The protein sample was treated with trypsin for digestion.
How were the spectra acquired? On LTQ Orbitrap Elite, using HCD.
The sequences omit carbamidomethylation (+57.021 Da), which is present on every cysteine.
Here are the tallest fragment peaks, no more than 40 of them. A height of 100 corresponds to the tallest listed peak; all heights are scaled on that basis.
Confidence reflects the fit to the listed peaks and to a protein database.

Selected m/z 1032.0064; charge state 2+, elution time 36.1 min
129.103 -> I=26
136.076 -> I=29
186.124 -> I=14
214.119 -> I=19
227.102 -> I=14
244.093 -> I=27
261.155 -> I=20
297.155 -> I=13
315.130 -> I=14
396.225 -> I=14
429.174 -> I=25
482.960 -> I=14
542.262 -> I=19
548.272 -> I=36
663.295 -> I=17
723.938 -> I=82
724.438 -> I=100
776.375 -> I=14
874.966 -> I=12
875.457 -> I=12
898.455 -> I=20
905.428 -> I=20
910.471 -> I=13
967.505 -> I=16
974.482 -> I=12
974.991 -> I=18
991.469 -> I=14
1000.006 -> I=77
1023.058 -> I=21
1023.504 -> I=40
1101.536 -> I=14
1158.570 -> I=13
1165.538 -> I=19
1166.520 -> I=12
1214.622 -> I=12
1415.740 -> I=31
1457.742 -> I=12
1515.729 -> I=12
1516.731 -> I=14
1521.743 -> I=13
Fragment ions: y2 at 261.155, y5 at 548.272, y6 at 663.295, y7 at 776.375, y8 at 905.428, y10 at 1165.538, y13 at 1521.743, y16++ at 910.471, y17++ at 974.482, b2 at 244.093, b3 at 315.130, b4 at 429.174, b5 at 542.262, b8 at 898.455, b10 at 1158.570, b13 at 1515.729, y1-H2O at 129.103, y10-CH4SO at 1101.536, y11-CH4SO at 1214.622, y13-CH4SO at 1457.742, prec-CH4SO++ at 1000.006, prec-NH3++ at 1023.504, y17++ isotope at 974.991, b13 isotope at 1516.731
Top candidate: DQANIDKIM(+15.99)IELDGTENK
Assignment confidence: 0.99
Theoretical neutral mass: 2061.9889 Da; Mass error: +4.6 ppm; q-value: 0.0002; Observed mass: 2061.998 Da